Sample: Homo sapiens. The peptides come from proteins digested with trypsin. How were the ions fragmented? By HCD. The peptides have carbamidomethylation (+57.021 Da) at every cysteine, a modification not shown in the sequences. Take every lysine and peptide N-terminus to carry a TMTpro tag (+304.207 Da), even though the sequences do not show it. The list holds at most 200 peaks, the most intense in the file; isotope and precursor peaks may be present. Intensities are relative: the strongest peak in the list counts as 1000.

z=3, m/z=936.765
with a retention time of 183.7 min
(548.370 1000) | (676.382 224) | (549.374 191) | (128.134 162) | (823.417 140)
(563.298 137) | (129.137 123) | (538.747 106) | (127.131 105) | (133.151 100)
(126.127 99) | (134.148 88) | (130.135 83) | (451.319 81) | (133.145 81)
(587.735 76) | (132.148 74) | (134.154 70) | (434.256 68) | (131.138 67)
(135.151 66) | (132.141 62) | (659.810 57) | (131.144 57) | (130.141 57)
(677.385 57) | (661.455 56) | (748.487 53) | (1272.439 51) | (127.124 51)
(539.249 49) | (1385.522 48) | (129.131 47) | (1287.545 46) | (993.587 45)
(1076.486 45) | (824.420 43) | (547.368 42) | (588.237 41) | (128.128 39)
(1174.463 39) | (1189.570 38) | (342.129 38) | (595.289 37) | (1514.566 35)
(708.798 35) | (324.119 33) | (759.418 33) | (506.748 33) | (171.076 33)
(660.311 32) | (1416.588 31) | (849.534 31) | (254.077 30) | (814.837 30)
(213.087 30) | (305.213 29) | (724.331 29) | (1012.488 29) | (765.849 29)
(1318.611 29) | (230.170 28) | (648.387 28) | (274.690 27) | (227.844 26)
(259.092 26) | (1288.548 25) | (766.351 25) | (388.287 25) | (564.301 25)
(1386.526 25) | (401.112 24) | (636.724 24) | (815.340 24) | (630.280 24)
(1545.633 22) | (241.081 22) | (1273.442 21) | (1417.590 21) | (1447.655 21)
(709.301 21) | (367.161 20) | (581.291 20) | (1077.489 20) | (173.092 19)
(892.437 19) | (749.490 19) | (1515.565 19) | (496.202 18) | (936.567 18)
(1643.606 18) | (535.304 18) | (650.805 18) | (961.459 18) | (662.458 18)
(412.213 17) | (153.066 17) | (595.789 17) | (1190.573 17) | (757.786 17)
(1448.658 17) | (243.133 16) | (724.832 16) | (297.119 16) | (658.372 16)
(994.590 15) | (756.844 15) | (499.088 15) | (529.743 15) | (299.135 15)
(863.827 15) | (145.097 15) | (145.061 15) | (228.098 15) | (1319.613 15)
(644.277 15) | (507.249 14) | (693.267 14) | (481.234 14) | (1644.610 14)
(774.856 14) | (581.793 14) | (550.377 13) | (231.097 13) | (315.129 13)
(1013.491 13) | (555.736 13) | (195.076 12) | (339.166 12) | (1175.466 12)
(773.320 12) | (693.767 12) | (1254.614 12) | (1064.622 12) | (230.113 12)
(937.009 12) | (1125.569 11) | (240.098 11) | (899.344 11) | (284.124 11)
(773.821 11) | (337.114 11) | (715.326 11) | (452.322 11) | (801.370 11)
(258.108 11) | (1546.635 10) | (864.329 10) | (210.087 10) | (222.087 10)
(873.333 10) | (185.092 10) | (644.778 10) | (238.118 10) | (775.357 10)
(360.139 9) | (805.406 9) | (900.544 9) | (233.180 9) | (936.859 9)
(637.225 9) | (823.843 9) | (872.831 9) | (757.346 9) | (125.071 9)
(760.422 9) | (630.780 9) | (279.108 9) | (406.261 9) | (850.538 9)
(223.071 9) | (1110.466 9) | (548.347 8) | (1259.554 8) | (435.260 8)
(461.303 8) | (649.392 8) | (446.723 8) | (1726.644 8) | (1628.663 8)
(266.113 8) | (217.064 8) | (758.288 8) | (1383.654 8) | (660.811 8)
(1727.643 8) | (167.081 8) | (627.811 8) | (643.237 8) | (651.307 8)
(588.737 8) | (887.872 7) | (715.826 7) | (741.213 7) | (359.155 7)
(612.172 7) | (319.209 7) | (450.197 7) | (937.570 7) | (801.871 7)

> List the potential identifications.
{"EELM[Oxidation]S[Phospho]S[Phospho]DLEETAGSTSIPK": "confident"}

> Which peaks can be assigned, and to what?
y2 (548.37), b3 (676.38), y2 13C (549.37), tag reporter (128.13), b4 (823.42), b2 (563.30), tag reporter (129.14), tag reporter (127.13), tag reporter (133.15), tag reporter (126.13), tag reporter (134.15), tag reporter (130.14), y1 (451.32), tag reporter (133.15), tag reporter (132.15), tag reporter (134.15), b1 (434.26), tag reporter (131.14), tag reporter (135.15), tag reporter (132.14), tag reporter (131.14), tag reporter (130.14), b3 13C (677.39), y3 (661.46), y4 (748.49), b7 (1272.44), tag reporter (127.12), b8 (1385.52), tag reporter (129.13), b8-98 (1287.55), y7 (993.59), b4 13C (824.42), tag reporter (128.13), b7-98 (1174.46), int(EET-18) (342.13), b9 (1514.57), b4-64 (759.42), b9-98 (1416.59), y5 (849.53), int(ET-18) (213.09), cleaved tag (305.21), a3 (648.39), y2^2+ (274.69), int(EE) (259.09), b8-98 13C (1288.55), b2 13C (564.30), b8 13C (1386.53), b10-98 (1545.63), int(EE-18) (241.08), b7 13C (1273.44), b9-98 13C (1417.59), int(TA) (173.09), b5-98 (892.44), y4 13C (749.49), b9 13C (1515.57), b10 (1643.61), a2 (535.30), y3 13C (662.46), int(EL) (243.13), b3-18 (658.37), y7 13C (994.59), int(TA-28) (145.10), int(GS) (145.06), b10 13C (1644.61), y2 13C2 (550.38), int(ET) (231.10), b7-98 13C (1175.47), y8 (1064.62), int(TAG) (230.11), y1 13C (452.32), b10-98 13C (1546.64), int(EET) (360.14), b4-18 (805.41), b4-64 13C (760.42), a1 (406.26), y5 13C (850.54), b1 13C (435.26), a3 13C (649.39), b11-18 (1726.64), b11-18 13C (1727.64), int(ETAG) (359.16)

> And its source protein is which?
Nucleolar protein 56 (NOP56, O00567), residues 515 to 533.